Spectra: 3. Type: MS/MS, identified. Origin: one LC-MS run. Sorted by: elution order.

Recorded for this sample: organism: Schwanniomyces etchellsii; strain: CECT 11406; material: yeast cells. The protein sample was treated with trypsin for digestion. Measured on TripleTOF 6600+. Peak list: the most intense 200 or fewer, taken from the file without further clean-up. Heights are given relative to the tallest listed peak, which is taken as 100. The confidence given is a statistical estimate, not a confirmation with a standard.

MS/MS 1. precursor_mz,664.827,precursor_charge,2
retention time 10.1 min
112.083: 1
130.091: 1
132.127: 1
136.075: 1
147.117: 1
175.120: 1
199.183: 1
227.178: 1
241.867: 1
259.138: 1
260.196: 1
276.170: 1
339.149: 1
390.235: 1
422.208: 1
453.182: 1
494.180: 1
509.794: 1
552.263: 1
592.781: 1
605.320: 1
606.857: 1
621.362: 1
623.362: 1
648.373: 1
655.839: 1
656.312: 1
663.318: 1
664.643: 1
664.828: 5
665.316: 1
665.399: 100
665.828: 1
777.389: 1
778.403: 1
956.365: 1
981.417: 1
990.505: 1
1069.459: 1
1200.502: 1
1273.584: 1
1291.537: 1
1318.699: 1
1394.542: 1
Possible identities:
#1 SGGHNVSDSDILK (0.90)
Ion assignments:
y2 260.196
b5 453.182
precursor-NH3 2+ 656.312
precursor 2+ 664.828
y7 777.389
b10 956.365
y9 990.505
b11 1069.459

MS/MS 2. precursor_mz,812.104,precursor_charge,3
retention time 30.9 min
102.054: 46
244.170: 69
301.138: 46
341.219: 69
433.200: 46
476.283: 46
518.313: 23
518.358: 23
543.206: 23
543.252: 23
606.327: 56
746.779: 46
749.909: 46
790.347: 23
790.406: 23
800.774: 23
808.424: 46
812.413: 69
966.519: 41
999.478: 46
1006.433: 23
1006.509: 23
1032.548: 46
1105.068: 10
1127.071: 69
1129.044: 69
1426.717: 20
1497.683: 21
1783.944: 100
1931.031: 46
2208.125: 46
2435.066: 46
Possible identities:
#1 LLNYFGDLIVNGSSIKGQVGDPK (0.90)
Ion assignments:
y2 244.170
b3 341.219
y15 2+ 749.909
b9-NH3 1032.548
y18 1783.944
y19 1931.031
y21 2208.125

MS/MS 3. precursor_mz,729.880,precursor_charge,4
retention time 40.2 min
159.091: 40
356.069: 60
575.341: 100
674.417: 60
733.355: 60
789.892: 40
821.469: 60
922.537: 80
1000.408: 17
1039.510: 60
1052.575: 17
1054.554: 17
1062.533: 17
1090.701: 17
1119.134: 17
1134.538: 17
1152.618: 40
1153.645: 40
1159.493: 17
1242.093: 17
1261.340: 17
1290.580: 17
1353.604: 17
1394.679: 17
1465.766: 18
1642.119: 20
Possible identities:
#1 LIHDKISDDDLEALWTETFVTSIVR (0.90)
Ion assignments:
imm. W 159.091
y5 575.341
y6 674.417
b13 2+ 733.355
b14 2+ 789.892
y7 821.469
y8 922.537
b18-H2O 2+ 1039.510
b10-H2O 1134.538
y10 1152.618
b12 1394.679